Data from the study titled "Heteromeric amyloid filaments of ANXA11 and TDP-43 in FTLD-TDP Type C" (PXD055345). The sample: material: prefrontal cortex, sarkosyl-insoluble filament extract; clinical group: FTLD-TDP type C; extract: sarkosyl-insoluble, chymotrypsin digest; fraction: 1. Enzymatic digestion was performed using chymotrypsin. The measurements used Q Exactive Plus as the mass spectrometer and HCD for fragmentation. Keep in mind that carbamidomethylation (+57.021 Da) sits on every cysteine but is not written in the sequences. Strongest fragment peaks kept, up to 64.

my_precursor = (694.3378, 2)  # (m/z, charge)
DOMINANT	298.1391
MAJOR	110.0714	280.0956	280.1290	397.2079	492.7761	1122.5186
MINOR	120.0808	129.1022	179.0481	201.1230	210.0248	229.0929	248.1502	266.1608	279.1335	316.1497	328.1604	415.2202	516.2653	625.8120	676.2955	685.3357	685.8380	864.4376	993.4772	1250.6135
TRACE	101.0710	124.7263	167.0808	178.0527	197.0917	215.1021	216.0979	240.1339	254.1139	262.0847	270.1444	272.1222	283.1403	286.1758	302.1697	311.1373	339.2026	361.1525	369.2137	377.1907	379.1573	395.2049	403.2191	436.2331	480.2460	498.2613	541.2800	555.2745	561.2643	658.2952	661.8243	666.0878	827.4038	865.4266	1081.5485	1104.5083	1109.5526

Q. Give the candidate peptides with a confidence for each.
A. HKEEFRPNAPY - 0.99

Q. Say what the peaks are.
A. y2 = 279.1335; y5 = 561.2643; y7 = 864.4376; y8 = 993.4772; y9 = 1122.5186; y10 = 1250.6135; y10^2+ = 625.8120; b2 = 266.1608; b3 = 395.2049; b6 = 827.4038; b9 = 1109.5526; b9^2+ = 555.2745; y9-H2O = 1104.5083; b2-H2O = 248.1502; b3-H2O = 377.1907; a9 = 1081.5485; p-H2O^2+ = 685.3357; int PNA = 283.1403; imm(H) = 110.0714; imm(F) = 120.0808; p-H2O^2+ 13C = 685.8380